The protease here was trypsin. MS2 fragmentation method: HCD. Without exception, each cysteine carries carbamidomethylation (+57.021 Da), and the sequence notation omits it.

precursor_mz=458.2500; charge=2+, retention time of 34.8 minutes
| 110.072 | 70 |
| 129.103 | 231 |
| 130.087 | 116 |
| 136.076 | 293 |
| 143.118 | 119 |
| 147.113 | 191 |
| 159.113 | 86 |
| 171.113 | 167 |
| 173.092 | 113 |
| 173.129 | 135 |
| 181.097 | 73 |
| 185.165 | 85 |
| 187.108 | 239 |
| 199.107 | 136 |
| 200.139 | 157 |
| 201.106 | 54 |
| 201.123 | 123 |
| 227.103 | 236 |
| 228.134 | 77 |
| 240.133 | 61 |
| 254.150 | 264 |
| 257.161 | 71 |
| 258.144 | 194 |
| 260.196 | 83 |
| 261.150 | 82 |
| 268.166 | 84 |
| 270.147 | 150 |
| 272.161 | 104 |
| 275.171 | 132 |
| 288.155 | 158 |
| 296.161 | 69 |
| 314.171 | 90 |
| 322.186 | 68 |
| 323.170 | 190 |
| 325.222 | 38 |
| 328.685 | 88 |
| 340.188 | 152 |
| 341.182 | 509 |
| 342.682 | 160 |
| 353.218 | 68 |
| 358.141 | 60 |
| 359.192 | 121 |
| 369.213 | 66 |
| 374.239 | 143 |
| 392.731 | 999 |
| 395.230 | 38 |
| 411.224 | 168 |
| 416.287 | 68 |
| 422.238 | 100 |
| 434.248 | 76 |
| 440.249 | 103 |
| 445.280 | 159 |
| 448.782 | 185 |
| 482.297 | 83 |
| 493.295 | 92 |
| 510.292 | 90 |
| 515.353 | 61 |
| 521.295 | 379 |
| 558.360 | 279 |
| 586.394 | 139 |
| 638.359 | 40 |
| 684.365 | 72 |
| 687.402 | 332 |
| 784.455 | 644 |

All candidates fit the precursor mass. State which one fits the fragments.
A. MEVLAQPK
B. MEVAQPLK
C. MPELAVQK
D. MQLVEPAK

Answer: C

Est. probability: 90%
Assignments: 147.113 = y1+, 275.171 = y2+, 374.239 = y3+, 445.280 = y4+, 558.360 = y5+, 687.402 = y6+, 784.455 = y7+, 392.731 = y7++, 358.141 = b3+, 129.103 = y1-H2O+, 130.087 = y1-NH3+, 257.161 = y2-H2O+, 258.144 = y2-NH3+, 201.106 = a2+, 296.161 = internal-ELA-H2O, 314.171 = internal-ELA, 340.188 = internal-PEL, 411.224 = internal-PELA, 510.292 = internal-PELAV